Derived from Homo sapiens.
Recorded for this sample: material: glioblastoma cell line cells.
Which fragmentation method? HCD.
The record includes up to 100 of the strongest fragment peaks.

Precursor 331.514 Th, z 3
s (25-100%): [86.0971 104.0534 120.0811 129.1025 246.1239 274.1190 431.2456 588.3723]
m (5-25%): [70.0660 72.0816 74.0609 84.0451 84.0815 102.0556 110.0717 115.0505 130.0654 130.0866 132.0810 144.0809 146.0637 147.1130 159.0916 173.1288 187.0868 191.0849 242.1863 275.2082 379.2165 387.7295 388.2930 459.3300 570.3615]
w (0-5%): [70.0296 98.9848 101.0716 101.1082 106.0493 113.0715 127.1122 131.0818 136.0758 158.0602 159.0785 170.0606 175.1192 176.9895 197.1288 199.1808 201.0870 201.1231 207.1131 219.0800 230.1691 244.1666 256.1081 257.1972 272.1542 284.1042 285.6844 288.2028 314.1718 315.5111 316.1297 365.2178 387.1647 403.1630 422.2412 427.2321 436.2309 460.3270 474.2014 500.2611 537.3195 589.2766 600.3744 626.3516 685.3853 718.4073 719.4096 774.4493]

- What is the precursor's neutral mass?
  The neutral mass is 991.520 Da, from (m/z − 1.00728) × 3.

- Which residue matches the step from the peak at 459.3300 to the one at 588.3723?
  Taking the difference yields 129.0423, in agreement with glutamate (E), residue mass 129.0426.

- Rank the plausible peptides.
  MSWEALKK - high, 99%

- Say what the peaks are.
  y1 2+ = 74.0609 | Imm-E-H2O = 84.0451 | Imm-K-NH3 = 84.0815 | Imm-L/I = 86.0971 | Imm-K = 101.1082 | Imm-E = 102.0556 | Imm-M = 104.0534 | y1-H2O = 129.1025 | y1-NH3 = 130.0866 | y1 = 147.1130 | Imm-W = 159.0916 | a2 = 191.0849 | int. EA = 201.0870 | b2 = 219.0800 | y4 2+ = 230.1691 | int. LK = 242.1863 | int. SW-CO = 246.1239 | int. SW-H2O = 256.1081 | y2-H2O = 257.1972 | int. SW = 274.1190 | y2 = 275.2082 | y5-H2O 2+ = 285.6844 | int. EAL = 314.1718 | int. WE = 316.1297 | y6-NH3 2+ = 379.2165 | int. WEA = 387.1647 | y6 2+ = 387.7295 | y3 = 388.2930 | int. SWE = 403.1630 | y7-H2O 2+ = 422.2412 | y7 2+ = 431.2456 | y4 = 459.3300 | int. SWEA = 474.2014 | y5-H2O = 570.3615 | y5 = 588.3723 | y6 = 774.4493

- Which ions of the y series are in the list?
  y1, y2, y3, y4, y5, y6 and y7.

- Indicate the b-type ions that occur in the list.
  b2.